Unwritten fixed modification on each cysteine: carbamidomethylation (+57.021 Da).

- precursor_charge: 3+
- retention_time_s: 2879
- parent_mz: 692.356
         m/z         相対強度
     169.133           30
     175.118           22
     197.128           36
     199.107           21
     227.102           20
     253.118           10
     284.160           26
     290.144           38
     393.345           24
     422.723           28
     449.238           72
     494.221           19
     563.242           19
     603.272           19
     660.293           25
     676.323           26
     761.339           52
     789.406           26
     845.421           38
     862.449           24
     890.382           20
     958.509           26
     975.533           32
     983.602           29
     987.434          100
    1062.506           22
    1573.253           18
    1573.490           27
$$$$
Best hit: QAQLHVQGLLPETGPTDDR
Confidence: confident
Modifications: none; Chemical formula: C88H143N27O31; Monoisotopic mass: 2074.0443 Da; Share of listed intensity explained: 57%; Bond coverage: 9 of 18; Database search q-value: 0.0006; From protein: Protein spinster homolog 1 (SPNS1, Q08DX7); Location: 491-509; Species: Bos taurus; Measured neutral mass: 2074.046 Da; Order not fixed by the main ion series: Q1-G8, P15-D17
Fragment matches:
987.43 → y_9
761.34 → y_7
290.14 → y_2
845.42 → b_8-NH3
975.53 → b_9
422.72 → b_8-H2O^2
958.51 → b_9-NH3
660.29 → y_6
862.45 → b_8
175.12 → y_1
199.11 → internal PT
890.38 → y_8
227.10 → internal PE
494.22 → y_9^2
603.27 → y_5

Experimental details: Organism of origin: Bos taurus. The sample: strain: TBL20 (BL20 infected with Theileria annulata Hissar); material: extracellular vesicles from culture supernatant; treatment: Theileria annulata infection; time: 12 hours conditioning; medium: RPMI with 20% EV-depleted fetal calf serum; extract: ultracentrifugation EV pellet, tryptic digest. Protease for the digest: trypsin. Spectra from Q Exactive.